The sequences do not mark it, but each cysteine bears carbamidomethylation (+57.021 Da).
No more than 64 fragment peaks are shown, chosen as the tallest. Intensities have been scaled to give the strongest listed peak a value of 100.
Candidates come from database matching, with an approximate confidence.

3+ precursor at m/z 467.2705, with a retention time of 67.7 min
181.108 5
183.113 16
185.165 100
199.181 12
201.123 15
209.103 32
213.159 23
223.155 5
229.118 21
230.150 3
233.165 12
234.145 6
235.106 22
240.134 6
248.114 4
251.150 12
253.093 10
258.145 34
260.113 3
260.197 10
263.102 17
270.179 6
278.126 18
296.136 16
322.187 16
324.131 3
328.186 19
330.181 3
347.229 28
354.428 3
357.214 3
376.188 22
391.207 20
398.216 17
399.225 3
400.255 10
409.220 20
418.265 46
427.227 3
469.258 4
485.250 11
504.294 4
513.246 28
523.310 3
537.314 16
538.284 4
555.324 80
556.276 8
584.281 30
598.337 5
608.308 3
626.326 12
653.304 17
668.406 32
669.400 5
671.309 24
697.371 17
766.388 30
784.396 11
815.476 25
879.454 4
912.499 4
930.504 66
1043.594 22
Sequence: SGIVLDFLHASIK [secure, 99%]
Modified residues: none; Calculated mass: 1398.7871 Da; Error: +1.8 ppm; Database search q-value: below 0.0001; Species: Leishmania mexicana; Precursor neutral mass: 1398.790 Da; Order not shown by the fragments: S1-I3, I12-K13
What each peak is: 260.197: y(2), 347.229: y(3), 418.265: y(4), 555.324: y(5), 668.406: y(6), 815.476: y(7), 930.504: y(8), 1043.594: y(9), 258.145: b(3), 357.214: b(4), 400.255: y(4)-H2O, 201.123: y(4)-NH3^2, 537.314: y(5)-H2O, 912.499: y(8)-H2O, 240.134: b(3)-H2O, 230.150: a(3), 270.179: int GIV, 278.126: int HAS-H2O, 296.136: int HAS, 322.187: int LHA, 328.186: int VLD, 376.188: int LDF, 398.216: int FLH, 409.220: int LHAS, 469.258: int FLHA, 513.246: int DFLH

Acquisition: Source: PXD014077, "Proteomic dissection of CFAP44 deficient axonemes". organism=Leishmania mexicana MHOM/GT/2001/U1103. Proteins were cut into peptides with trypsin. Spectra from Q Exactive, fragmentation method HCD.